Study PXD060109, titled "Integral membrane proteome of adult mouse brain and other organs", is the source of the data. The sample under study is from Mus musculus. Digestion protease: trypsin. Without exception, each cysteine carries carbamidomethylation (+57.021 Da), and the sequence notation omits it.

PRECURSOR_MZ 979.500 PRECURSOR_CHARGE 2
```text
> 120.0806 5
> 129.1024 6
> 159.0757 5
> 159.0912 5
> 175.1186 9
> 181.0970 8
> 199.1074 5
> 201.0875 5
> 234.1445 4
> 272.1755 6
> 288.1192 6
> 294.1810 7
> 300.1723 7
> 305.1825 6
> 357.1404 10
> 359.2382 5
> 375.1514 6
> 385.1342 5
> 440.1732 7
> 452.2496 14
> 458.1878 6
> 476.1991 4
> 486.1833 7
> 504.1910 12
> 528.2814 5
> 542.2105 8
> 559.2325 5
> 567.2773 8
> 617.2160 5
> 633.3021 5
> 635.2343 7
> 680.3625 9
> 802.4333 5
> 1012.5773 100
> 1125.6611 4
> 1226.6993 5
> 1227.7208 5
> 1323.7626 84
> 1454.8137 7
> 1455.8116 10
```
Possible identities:
* TS(+27.99)SAEMPTIPLGSAVEAIR 0.30
* TSS(+27.99)AEMPTIPLGSAVEAIR 0.30
* T(+27.99)SSAEMPTIPLGSAVEAIR 0.15
* (+27.99)-TSSAEMPTIPLGSAVEAIR 0.15
Organism: Mus musculus
Assignments for the first candidate: 159.0757 = internal SA, 175.1186 = y1+, 181.0970 = internal PT-H2O, 199.1074 = internal PT, 201.0875 = internal AE, 288.1192 = internal SAE, 357.1404 = b4-H2O+, 359.2382 = y3+, 375.1514 = b4+, 476.1991 = a5+, 486.1833 = b5-H2O+, 504.1910 = b5+, 617.2160 = b6-H2O+, 635.2343 = b6+, 802.4333 = y8+, 1012.5773 = y10+, 1125.6611 = y11+, 1226.6993 = y12+, 1323.7626 = y13+, 1454.8137 = y14+, 1455.8116 = y14+ isotope